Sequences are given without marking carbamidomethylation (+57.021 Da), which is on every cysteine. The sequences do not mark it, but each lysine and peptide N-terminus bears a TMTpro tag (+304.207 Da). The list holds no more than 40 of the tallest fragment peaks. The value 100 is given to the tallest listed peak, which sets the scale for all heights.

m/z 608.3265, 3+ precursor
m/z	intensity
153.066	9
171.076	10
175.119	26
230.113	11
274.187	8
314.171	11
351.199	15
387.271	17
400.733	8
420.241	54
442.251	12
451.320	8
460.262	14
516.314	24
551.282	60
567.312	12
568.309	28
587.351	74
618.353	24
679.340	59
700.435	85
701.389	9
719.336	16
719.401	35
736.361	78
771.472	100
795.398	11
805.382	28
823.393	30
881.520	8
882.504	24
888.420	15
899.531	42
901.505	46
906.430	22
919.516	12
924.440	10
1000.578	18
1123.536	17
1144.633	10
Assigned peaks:
y1 +R: 175.119
y2 +V: 274.187
y3 +I: 387.271
y4 +E: 516.314
y5 +A: 587.351
y6 +L: 700.435
y7 +A: 771.472
y8 +Q: 899.531
y9 +T: 1000.578
y11 +GS: 1144.633
b1 +D: 420.241
b2 +M: 551.282
b3 +Q: 679.340
b4 +G: 736.361
b5 +S: 823.393
b6 +T: 924.440
b8 +QA: 1123.536
y8-H2O: 881.520
y8-NH3: 882.504
b4-NH3: 719.336
b5-H2O: 805.382
b6-H2O: 906.430
a5: 795.398
int TQ: 230.113
int LAE: 314.171
Suggested sequence: DMQGSTQALAEIVR, very high, 99%
PTMs: only the fixed ones
Molecular formula: C70[13C]7H132N20[15N]2O26S
Calculated monoisotopic mass: 1821.9579 Da
Mass error: -0.1 ppm
Matched intensity: 77%
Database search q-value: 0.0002
Taxon: Rattus norvegicus

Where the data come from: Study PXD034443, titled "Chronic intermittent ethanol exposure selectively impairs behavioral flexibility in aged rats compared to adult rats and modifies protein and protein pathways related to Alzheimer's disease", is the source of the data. Material from Rattus norvegicus was analysed. The sample: material: hippocampus; time: young adult (8 weeks old at start); tmt mix: ethanol gavage and water gavage rats; fraction: 22. Proteolysis was carried out with trypsin. What were the spectra measured on? Q Exactive HF.